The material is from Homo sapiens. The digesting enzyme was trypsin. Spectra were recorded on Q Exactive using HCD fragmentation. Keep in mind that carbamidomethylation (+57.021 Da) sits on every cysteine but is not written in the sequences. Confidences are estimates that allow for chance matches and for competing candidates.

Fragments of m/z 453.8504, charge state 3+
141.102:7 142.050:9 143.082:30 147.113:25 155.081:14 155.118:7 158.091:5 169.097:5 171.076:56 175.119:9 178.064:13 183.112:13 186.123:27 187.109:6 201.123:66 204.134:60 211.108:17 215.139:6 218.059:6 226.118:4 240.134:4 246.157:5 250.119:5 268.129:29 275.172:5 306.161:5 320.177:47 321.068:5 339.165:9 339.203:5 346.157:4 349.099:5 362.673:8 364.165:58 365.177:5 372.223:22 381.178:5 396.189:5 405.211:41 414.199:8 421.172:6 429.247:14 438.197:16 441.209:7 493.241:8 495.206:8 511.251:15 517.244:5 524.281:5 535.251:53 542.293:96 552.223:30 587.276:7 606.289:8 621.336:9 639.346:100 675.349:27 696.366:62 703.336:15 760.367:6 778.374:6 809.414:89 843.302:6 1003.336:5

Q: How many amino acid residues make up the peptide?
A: 11 residues in total.

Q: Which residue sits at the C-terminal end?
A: It is lysine (K).

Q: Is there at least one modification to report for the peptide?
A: No reportable modification.

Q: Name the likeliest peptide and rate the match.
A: DLKCCMGMCGK
Est. probability: 99%

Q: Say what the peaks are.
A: 201.123 [a2] | 204.134 [y2] | 364.165 [y3] | 552.223 [y5] | 186.123 [y2-18] | 147.113 [y1] | 211.108 [b2-18] | 495.206 [y4] | 187.109 [y2-17] | 843.302 [y7] | 1003.336 [y8] | 517.244 [b4] | 339.203 [b3-18] | 250.119 [b4-18(2+)] | 349.099 [int(CMG)] | 346.157 [y3-18]